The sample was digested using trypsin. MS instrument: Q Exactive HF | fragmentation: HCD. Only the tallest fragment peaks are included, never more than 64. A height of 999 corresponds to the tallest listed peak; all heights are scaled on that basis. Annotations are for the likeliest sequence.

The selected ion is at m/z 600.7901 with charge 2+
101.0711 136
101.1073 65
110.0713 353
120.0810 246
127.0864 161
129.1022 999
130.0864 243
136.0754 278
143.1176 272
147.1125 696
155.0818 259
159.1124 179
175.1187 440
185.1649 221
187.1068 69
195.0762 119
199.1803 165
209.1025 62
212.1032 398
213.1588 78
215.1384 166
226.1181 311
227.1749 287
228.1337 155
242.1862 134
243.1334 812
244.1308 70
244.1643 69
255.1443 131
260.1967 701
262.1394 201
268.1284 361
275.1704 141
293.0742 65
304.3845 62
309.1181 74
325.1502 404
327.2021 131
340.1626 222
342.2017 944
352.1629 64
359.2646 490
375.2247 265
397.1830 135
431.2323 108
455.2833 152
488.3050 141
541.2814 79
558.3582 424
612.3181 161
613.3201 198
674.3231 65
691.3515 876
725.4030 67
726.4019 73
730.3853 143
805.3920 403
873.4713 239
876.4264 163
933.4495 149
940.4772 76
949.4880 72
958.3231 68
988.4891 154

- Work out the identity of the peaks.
  175.1187	y1 +R
431.2323	y4 +AAN
691.3515	y6 +PY
805.3920	y7 +N
876.4264	y8 +A
933.4495	y9 +G
268.1284	b3 +(+42.01)-AGP
325.1502	b4 +G
674.3231	y6-17
212.1032	int GPG
226.1181	int PGA
340.1626	int PGAN
136.0754	Imm-Y

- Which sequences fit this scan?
  (+42.01)-AGPGANPYAANR 99%

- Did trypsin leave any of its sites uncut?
  None present.

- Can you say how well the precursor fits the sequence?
  theoretical_mz=600.7914; error=-2.2 ppm.

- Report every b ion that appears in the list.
  b3 and b4.